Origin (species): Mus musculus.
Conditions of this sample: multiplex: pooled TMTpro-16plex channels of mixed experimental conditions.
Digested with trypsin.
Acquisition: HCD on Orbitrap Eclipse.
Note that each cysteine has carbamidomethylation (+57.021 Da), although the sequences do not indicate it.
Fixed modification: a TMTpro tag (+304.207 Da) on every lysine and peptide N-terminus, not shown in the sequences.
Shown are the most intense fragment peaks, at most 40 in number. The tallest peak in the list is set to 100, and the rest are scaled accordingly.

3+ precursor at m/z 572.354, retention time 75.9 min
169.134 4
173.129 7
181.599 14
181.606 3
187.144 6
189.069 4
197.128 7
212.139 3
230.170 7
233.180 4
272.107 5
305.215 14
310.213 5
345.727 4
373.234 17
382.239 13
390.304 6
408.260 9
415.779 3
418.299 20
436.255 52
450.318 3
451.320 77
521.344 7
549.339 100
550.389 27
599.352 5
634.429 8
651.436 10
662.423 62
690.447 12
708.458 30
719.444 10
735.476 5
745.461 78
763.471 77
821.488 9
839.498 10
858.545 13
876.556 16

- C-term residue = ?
  K, that is, lysine.

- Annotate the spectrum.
  int MG at 189.069 | cleaved tag at 305.215 | y4-H2O(2+) at 345.727 | a1 at 408.260 | b1 at 436.255 | y1 at 451.320 | a2 at 521.344 | b2 at 549.339 | y2 at 550.389 | a3 at 634.429 | y3 at 651.436 | b3 at 662.423 | y4-H2O at 690.447 | y4 at 708.458 | a4 at 735.476 | b4-H2O at 745.461 | b4 at 763.471 | y5-H2O at 821.488 | y5 at 839.498 | b5-H2O at 858.545 | b5 at 876.556

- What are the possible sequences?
  MLITIMGTVK (prob. 99%)

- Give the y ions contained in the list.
  y1, y2, y3, y4 and y5.

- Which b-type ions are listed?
  b1, b2, b3, b4 and b5.